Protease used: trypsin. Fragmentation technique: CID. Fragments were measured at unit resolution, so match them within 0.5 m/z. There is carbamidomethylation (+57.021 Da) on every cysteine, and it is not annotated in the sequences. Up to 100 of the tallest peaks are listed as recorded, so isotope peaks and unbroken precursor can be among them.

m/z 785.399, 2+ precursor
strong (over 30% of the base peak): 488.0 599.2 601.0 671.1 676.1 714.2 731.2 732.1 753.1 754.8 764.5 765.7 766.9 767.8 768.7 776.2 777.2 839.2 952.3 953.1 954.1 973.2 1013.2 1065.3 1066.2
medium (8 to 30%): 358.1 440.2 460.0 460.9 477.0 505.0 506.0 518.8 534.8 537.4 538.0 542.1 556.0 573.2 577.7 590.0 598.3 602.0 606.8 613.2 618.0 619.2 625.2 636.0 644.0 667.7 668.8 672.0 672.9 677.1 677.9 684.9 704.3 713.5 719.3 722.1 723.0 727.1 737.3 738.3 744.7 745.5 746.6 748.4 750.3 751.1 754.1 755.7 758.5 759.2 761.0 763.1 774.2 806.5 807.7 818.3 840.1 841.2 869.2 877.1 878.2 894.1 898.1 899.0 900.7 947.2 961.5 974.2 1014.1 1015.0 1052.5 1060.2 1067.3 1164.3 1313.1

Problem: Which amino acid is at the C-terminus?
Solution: Lysine (K)

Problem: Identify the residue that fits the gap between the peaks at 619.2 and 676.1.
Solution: Peak-to-peak difference 56.9; matches glycine (G), residue mass 57.0.

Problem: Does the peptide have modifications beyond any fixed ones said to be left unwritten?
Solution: No modification to report.

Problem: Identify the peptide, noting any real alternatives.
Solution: YAGNVIIYGTNAEGK (99%)

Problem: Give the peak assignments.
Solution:
ion	m/z
y8	839.2
y10	1065.3
prec-H2O^2+	776.2
y7	676.1
y9	952.3
b7-NH3	714.2
b5-NH3	488.0
y10 M+1	1066.2
b7	731.2
y9 M+1	953.1
b6	618.0
y8 M+1	840.1
y7 M+1	677.1
b5	505.0
y6	619.2
a5	477.0

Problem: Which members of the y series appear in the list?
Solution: y6, y7, y8, y9 and y10.

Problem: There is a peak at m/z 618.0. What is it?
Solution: m/z: 618.0 | Ion: b6 | Description: the first 6 residues (YAGNVI), charge 1+

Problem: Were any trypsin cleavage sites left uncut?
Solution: Zero.